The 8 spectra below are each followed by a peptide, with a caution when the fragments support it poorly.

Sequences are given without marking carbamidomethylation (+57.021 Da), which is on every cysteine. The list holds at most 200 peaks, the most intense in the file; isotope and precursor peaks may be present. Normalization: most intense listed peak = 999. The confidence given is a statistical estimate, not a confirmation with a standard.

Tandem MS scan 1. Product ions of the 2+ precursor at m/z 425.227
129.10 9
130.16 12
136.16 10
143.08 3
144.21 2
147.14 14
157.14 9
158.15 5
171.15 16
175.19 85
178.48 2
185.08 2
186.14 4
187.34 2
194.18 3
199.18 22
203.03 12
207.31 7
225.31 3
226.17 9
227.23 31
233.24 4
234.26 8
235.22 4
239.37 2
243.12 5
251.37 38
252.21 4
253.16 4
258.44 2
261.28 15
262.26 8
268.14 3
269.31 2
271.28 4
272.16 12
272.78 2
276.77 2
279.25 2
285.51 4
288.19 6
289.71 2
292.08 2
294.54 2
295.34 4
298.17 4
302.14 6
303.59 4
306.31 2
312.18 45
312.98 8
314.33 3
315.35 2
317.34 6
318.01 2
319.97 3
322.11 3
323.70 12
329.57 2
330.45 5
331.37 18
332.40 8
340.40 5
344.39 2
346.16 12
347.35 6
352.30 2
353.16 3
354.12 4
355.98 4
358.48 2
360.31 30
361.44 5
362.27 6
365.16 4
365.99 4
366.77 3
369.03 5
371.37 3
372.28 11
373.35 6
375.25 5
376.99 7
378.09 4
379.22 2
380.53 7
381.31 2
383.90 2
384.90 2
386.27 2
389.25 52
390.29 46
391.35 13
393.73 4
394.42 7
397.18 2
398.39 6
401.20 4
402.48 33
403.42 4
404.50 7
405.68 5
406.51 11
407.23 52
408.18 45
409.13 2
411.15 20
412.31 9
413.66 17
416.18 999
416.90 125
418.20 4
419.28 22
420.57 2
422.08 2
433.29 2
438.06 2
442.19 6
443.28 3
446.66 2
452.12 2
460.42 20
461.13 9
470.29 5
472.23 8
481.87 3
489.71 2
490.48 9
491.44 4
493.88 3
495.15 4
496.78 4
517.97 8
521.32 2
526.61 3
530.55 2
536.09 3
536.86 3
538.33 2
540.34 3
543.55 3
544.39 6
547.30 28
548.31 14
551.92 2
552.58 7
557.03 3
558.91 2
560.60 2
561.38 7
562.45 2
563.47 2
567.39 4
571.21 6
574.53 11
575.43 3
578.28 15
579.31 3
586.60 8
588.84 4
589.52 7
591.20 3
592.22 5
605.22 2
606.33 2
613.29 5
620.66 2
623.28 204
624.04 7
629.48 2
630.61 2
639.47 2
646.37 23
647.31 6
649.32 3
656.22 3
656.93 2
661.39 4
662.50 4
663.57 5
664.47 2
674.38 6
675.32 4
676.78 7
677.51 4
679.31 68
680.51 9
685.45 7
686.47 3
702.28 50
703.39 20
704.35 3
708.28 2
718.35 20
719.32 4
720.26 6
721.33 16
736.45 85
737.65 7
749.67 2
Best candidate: LGTW[+31.9898]VGGK
Assignment confidence: 90%
Lower-ranked matches: none close
Backbone bonds with an ion: 4 of 7
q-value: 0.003
Precursor neutral mass: 848.439 Da
Fragment annotation:
360.31  y4
361.44  y4+i
416.18  p-H2O^2
646.37  b6
647.31  b6+i
679.31  y6
680.51  y6+i
718.35  y7-H2O
719.32  y7-H2O+i
736.45  y7

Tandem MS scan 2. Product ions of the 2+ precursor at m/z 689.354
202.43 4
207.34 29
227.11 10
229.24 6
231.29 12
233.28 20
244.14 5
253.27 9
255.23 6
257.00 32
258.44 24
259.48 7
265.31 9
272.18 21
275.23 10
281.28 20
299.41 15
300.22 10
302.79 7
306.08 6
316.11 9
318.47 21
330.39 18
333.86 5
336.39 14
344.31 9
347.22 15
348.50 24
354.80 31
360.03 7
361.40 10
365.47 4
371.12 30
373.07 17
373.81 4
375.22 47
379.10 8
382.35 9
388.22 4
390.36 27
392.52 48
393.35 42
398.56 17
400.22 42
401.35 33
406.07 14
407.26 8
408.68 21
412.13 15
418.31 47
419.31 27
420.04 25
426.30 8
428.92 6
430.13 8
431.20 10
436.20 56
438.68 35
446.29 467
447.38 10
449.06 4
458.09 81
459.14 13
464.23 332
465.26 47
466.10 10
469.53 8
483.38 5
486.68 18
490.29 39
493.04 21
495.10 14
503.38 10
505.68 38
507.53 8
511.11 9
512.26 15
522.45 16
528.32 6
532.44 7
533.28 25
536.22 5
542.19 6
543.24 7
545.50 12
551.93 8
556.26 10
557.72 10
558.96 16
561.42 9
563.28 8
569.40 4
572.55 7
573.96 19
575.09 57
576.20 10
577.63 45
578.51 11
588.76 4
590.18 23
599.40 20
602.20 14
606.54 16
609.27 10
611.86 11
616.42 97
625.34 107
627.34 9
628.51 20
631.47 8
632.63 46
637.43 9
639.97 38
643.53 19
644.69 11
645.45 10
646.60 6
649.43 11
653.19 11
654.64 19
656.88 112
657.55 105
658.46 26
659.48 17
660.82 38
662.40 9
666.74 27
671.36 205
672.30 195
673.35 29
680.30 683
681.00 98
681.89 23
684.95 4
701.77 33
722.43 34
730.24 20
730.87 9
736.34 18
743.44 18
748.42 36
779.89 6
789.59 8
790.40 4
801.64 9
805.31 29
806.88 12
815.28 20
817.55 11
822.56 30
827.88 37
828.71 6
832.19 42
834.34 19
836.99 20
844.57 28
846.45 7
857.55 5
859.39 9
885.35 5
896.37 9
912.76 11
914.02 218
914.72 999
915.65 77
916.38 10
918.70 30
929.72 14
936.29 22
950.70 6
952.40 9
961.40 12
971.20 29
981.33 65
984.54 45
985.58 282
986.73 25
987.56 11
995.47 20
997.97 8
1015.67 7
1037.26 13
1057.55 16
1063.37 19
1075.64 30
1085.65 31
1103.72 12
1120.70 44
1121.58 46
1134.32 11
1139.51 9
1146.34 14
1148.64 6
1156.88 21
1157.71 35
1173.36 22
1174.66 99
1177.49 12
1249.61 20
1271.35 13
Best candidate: AGTYAPSAN[+0.9840]IQVGK
Assignment confidence: 70%
Lower-ranked matches: AGTYAPSANIQ[+0.9840]VGK [25%]
Localization is not certain.
Precursor neutral mass: 1376.693 Da
Fragment annotation, taking the likeliest candidate:
375.22  b4-H2O
436.20  a5
446.29  b5-H2O
447.38  b5-H2O+i
458.09  y9^2
464.23  b5
465.26  b5+i
533.28  a6
616.42  y12-H2O^2
625.34  y12^2
680.30  p-H2O^2
914.72  y9
915.65  y9+i
985.58  y10
986.73  y10+i
1075.64  b11
1174.66  b12
1249.61  y12

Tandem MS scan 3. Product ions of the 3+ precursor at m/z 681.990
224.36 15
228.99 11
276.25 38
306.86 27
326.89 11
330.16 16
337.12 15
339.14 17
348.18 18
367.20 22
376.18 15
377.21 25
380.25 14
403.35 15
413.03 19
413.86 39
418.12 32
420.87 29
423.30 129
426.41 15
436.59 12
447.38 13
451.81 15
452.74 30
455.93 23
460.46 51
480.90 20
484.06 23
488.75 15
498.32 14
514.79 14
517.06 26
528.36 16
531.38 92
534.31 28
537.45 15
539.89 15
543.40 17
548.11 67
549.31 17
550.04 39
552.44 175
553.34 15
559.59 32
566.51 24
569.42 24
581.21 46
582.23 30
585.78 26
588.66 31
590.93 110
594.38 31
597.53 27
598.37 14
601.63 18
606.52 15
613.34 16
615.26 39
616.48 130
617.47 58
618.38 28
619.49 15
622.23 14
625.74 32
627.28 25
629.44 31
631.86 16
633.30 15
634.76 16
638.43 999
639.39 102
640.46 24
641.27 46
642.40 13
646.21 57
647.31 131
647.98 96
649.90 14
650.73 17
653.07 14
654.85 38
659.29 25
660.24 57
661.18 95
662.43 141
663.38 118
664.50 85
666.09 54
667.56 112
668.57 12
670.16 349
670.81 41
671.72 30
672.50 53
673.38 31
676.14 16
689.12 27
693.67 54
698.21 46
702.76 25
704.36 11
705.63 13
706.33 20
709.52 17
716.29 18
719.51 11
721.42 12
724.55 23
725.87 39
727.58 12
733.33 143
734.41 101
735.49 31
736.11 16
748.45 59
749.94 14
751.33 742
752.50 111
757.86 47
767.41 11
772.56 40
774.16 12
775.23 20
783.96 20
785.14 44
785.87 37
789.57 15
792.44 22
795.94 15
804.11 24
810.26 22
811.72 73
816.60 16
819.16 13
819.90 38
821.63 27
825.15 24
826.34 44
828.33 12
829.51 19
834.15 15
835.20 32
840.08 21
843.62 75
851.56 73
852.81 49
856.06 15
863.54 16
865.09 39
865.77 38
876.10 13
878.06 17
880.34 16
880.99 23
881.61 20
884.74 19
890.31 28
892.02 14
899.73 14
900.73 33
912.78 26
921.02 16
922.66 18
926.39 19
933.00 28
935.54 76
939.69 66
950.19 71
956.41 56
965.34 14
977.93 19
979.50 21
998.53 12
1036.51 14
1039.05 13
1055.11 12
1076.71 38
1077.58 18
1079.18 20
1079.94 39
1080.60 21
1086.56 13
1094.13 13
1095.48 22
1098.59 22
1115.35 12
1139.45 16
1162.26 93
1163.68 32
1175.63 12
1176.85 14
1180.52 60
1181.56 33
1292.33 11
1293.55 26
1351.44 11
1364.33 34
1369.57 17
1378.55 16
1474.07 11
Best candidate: MSLVM[+31.9898]AWVETIAQEM[+15.9949]TR
Assignment confidence: 45%
Lower-ranked matches: MSLVMAW[+31.9898]VETIAQEM[+15.9949]TR [25%]; M[+31.9898]SLVMAWVETIAQEM[+15.9949]TR [15%]
Localization is not certain.
Precursor neutral mass: 2042.948 Da
Fragment annotation, taking the likeliest candidate:
276.25  y2
423.30  y3
531.38  b9-H2O^2
534.31  y4-H2O
552.44  y4
553.34  y4+i
590.93  b10^2
594.38  b5
638.43  b11-H2O^2
647.31  b11^2 or b6-H2O
662.43  y5-H2O
733.33  y6-H2O
751.33  y6
752.50  y6+i
851.56  b7
1180.52  b10
1181.56  b10+i
1293.55  b11

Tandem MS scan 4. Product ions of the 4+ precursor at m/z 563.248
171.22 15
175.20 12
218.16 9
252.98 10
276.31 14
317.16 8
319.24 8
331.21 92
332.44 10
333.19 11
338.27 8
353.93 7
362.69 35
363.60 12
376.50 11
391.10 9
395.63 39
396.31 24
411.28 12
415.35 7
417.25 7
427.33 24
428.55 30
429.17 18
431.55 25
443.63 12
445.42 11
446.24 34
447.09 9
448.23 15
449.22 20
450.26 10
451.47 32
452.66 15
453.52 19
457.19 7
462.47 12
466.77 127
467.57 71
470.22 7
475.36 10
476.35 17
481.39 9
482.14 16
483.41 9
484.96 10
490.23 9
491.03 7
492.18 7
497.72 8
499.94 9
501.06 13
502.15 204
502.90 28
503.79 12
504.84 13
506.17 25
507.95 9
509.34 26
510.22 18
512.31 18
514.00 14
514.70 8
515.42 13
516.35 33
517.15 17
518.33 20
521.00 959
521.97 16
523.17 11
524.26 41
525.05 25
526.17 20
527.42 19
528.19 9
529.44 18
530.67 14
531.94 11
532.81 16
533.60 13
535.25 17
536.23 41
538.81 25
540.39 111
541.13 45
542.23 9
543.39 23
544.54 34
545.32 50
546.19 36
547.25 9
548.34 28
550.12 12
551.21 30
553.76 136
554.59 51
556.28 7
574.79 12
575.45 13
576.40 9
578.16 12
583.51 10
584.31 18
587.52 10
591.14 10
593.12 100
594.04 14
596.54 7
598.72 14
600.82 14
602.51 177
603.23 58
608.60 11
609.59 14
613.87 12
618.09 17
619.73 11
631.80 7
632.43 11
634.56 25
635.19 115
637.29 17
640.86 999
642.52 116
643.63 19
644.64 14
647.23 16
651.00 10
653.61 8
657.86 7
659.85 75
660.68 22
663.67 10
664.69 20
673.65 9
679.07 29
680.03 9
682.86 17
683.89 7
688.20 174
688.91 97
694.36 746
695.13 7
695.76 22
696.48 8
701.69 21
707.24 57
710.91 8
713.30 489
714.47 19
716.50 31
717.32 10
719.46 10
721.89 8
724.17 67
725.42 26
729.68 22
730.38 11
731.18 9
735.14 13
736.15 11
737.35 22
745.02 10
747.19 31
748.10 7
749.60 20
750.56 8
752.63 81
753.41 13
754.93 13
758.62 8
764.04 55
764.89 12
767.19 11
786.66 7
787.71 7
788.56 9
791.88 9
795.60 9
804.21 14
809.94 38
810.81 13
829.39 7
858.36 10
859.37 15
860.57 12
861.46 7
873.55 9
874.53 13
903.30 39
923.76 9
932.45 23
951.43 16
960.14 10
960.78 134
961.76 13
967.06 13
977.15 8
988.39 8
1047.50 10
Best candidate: LGCN[+0.9840]GEDGYVHDAHCLIYR
Assignment confidence: 95%
Lower-ranked matches: none close
Backbone bonds with an ion: 10 of 18
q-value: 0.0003
Precursor neutral mass: 2248.963 Da
Fragment annotation:
331.21  b3
446.24  b4
447.09  b4+i
451.47  y3
466.77  y7^2
502.15  y12^3
540.39  y13^3
593.12  y9^2 or b11-H2O^2
602.51  b11^2 or y15^3
640.86  y16^3
642.52  y10^2
659.85  b12^2
688.20  y17-H2O^3
694.36  y17^3
713.30  y18^3
747.19  b7
748.10  b7+i
752.63  y12^2
764.04  b14^2
809.94  y13^2
932.45  y7
960.78  y16^2

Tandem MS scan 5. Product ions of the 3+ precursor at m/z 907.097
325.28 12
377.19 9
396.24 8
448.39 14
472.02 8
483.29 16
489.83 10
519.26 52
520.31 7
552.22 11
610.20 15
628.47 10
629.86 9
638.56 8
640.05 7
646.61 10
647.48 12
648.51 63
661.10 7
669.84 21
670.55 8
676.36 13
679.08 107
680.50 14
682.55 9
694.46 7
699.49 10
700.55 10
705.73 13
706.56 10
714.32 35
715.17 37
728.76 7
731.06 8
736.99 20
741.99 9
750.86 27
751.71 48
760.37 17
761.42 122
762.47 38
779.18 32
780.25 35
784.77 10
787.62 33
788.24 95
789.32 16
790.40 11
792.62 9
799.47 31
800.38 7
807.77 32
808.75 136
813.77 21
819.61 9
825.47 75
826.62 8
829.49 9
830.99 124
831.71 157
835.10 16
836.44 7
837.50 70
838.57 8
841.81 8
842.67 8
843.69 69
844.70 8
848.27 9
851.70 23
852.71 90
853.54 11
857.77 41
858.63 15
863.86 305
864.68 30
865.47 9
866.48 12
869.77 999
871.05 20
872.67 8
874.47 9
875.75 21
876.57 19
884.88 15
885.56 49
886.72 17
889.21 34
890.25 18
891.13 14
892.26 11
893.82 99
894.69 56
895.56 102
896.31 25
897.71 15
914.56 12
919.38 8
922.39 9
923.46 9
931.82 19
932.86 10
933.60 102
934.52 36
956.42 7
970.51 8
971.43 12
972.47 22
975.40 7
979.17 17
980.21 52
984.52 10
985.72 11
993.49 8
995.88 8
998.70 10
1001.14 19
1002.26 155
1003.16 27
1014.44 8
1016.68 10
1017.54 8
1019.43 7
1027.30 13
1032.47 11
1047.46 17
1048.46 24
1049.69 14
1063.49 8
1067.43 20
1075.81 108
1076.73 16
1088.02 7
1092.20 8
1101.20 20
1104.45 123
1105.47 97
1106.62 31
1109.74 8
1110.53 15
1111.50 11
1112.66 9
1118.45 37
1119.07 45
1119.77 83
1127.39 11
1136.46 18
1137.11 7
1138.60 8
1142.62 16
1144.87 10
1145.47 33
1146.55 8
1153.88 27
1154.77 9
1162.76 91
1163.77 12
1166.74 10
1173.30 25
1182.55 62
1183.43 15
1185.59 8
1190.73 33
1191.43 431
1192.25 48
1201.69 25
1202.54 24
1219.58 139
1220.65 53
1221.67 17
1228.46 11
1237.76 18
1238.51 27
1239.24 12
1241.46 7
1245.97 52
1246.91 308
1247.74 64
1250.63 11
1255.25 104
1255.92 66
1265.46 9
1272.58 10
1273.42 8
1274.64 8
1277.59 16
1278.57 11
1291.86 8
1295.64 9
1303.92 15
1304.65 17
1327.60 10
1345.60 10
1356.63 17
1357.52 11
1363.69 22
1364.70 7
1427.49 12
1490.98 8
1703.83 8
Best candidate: LPQGSSFWLEFAHNGN[+0.9840]GDIEAATTR
Assignment confidence: 65%
Lower-ranked matches: LPQGSSFWLEFAHN[+0.9840]GNGDIEAATTR [35%]
Localization is not certain.
Precursor neutral mass: 2718.269 Da
Fragment annotation, taking the likeliest candidate:
519.26  y5
520.31  y5+i
648.51  y6
679.08  y13^2
714.32  y14^2
750.86  b13^2
761.42  y7
762.47  y7+i
788.24  y15^2
852.71  y16^2
863.86  y24-H2O^3 or y24-NH3^3
869.77  y24^3
893.82  b16^2
933.60  y9
934.52  y9+i
980.21  b18^2
1002.26  y18^2
1048.46  y10
1075.81  y19^2
1119.07  y20^2
1145.47  b10
1146.55  b10+i
1162.76  y21^2
1191.43  y22^2
1219.58  y12
1220.65  y12+i
1246.91  y23-NH3^2
1255.25  y23^2
1363.69  b12
1364.70  b12+i

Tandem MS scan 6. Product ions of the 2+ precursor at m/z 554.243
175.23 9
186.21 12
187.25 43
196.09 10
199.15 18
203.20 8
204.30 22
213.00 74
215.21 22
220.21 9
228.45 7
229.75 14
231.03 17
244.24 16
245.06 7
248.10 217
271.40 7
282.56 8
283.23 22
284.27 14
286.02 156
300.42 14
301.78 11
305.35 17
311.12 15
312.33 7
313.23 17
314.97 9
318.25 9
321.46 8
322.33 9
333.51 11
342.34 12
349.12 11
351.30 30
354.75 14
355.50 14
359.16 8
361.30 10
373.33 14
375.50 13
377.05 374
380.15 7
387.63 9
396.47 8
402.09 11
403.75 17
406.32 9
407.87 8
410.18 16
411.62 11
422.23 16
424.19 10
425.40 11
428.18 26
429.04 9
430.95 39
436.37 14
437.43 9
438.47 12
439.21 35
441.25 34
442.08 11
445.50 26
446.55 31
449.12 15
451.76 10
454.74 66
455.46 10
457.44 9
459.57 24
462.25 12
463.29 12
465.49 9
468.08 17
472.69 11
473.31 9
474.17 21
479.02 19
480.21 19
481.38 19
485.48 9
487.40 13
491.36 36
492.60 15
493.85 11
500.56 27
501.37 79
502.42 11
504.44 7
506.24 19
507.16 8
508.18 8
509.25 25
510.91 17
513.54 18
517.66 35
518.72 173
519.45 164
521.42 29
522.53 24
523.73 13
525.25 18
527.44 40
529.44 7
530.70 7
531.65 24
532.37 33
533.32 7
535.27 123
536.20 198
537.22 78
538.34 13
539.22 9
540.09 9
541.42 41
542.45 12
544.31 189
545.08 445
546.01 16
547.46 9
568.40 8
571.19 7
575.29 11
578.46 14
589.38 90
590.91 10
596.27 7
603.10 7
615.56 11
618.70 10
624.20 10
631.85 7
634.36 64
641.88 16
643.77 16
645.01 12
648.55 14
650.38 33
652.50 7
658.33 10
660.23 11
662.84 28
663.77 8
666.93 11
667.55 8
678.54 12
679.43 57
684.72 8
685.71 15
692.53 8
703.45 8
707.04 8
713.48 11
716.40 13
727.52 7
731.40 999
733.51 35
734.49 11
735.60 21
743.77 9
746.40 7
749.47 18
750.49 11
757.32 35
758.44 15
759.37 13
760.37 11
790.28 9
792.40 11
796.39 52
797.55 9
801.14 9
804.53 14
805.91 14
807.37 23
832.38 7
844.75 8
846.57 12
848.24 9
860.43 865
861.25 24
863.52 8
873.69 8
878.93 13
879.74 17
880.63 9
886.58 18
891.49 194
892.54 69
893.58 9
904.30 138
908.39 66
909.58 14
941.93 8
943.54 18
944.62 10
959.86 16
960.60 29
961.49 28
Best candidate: unidentified
Precursor neutral mass: 1106.471 Da

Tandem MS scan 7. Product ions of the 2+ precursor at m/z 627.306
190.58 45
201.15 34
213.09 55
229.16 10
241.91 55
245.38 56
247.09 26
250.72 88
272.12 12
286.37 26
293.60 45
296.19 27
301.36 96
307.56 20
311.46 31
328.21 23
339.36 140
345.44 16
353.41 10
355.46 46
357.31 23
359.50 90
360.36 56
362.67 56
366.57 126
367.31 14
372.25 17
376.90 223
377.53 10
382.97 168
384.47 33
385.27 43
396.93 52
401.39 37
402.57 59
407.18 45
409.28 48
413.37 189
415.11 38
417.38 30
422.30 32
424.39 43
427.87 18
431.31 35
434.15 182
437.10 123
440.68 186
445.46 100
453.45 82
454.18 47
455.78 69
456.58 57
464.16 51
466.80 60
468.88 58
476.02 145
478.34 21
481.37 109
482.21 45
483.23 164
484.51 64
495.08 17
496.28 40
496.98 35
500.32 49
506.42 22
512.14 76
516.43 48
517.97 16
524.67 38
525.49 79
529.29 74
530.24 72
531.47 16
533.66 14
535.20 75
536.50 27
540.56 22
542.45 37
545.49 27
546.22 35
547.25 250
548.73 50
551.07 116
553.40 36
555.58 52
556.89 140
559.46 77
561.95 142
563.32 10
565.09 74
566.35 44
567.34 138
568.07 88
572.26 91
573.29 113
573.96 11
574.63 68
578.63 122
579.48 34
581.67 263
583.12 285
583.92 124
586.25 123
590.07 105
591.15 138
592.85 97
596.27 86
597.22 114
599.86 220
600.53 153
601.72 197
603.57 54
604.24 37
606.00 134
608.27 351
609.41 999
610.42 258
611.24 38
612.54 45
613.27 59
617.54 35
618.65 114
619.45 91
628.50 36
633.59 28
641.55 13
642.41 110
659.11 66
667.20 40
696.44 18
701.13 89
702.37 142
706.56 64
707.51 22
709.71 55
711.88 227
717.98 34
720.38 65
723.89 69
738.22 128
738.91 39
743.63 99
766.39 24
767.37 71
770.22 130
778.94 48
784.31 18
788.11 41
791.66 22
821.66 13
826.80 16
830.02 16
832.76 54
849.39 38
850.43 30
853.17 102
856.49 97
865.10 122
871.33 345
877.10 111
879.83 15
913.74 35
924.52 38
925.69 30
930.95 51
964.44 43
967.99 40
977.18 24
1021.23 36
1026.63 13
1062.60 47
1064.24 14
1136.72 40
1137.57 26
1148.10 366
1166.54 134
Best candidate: none found
Precursor neutral mass: 1252.597 Da

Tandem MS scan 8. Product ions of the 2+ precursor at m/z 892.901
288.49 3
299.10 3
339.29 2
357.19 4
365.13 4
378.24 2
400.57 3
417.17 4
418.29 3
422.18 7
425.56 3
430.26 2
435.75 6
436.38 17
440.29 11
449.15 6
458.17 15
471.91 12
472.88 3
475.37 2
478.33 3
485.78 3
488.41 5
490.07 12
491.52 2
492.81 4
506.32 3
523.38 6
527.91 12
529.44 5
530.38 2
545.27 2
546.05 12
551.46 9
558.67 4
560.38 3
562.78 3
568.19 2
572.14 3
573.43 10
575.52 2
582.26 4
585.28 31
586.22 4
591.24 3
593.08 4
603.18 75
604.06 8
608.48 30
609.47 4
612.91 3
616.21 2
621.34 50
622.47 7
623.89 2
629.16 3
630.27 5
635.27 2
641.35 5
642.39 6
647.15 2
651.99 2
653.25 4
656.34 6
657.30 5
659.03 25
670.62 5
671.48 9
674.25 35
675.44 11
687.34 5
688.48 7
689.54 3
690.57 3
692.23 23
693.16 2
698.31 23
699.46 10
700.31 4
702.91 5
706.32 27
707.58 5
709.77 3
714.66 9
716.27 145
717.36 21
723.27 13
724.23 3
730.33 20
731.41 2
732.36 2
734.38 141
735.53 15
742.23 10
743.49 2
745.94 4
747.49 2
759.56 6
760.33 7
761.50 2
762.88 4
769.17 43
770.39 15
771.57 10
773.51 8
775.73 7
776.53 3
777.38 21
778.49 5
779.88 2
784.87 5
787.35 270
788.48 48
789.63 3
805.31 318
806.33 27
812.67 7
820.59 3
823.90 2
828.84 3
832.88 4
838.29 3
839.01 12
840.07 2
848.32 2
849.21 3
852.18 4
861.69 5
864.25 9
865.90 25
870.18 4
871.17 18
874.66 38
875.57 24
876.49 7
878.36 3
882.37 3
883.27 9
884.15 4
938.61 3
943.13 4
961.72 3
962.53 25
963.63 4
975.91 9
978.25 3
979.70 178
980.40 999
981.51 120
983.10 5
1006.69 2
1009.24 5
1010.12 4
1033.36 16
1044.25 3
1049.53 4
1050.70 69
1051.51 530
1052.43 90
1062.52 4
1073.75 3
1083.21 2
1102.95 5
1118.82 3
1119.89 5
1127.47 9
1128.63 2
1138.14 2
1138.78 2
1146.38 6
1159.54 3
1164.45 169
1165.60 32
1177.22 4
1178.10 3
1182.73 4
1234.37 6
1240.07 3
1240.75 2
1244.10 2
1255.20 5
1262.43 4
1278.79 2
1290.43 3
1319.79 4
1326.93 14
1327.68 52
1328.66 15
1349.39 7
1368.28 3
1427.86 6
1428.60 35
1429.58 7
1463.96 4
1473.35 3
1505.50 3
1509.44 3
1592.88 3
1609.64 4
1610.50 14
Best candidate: GSVITYIAPCN[+0.9840]GDCTR
Assignment confidence: 95%
Lower-ranked matches: none close
Backbone bonds with an ion: 5 of 15
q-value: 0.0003
Precursor neutral mass: 1783.787 Da
Fragment annotation:
603.18  b6-H2O
604.06  b6-H2O+i
621.34  b6
622.47  b6+i
716.27  b7-H2O
734.38  b7
735.53  b7+i
777.38  a8
787.35  b8-H2O
805.31  b8
806.33  b8+i
980.40  y8
981.51  y8+i
1051.51  y9
1052.43  y9+i
1164.45  y10
1165.60  y10+i
1327.68  y11
1328.66  y11+i
1428.60  y12
1429.58  y12+i

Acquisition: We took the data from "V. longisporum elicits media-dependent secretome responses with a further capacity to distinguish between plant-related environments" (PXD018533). Sample species: Verticillium longisporum. Supernatant proteins precipitated with TCA/acetone, separated by 12% SDS-PAGE, lanes cut into ten slices, in-gel trypsin digestion; C18 PepMap nano-LC with LTQ Velos Pro MS/MS; Proteome Discoverer Sequest/Mascot search, spectral counting. Recorded for this sample: strain: Vl43; material: culture supernatant (exoproteome); medium: simulated xylem medium; time: 4 days in test medium after 4 days pre-culture. Enzymatic digestion was performed using trypsin. Spectra were acquired by CID fragmentation; the instrument was LTQ Orbitrap Velos. Expect fragment mass errors of up to 0.5 m/z.